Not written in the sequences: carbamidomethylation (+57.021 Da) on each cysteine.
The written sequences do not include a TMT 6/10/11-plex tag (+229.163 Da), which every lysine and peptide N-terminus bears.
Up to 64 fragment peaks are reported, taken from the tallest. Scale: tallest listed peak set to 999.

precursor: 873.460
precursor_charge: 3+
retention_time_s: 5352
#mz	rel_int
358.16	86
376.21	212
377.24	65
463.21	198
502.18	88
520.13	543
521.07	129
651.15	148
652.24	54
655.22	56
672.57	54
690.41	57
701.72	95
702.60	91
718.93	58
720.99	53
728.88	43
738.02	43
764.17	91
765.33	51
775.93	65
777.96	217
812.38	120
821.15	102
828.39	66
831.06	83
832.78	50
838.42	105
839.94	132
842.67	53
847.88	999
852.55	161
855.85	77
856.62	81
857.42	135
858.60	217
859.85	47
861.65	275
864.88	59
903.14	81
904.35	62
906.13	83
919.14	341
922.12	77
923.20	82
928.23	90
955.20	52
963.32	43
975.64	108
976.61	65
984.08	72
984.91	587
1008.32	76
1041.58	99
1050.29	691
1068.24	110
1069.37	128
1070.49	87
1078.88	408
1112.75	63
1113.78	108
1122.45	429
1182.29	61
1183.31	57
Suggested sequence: QPSLN(+0.98)GGAINGPSSWSALMGSK (75%) or QPSLNGGAIN(+0.98)GPSSWSALMGSK (15%)
The doubt is over which residue is modified.
Protein: Podocalyxin-like protein 2 (Podxl2, Q8CAE9); Residues: 567-588; Measured neutral mass: 2617.358 Da
Ions assigned, assuming the first: b19 2+ = 1050.29 | b18 2+ = 984.91 | y3 = 520.13 | b21 2+ = 1122.45 | b20 2+ = 1078.88 | b17-H2O 2+ = 919.14 | y1 = 376.21 | y2 = 463.21 | y4 = 651.15 | b15-H2O 2+ = 839.94 | y3 isotope = 521.07 | b20-H2O 2+ = 1069.37 | b9 = 1068.24 | b18-H2O 2+ = 975.64 | y5 = 764.17 | b17 2+ = 928.23 | y3-H2O = 502.18 | b1 = 358.16 | y1 isotope = 377.24 | y13 2+ = 775.93 | b10 = 1182.29 | y12 2+ = 718.93 | b10 isotope = 1183.31 | y11 2+ = 690.41 | b4 = 655.22 | y4 isotope = 652.24 | b8 = 955.20 | y5 isotope = 765.33

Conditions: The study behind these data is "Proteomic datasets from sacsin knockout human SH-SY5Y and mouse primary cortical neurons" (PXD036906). organism=Mus musculus. Peptides were generated by digestion with trypsin. Fragmentation was carried out by CID. Fragment masses are of low resolution, good to about 0.5 m/z.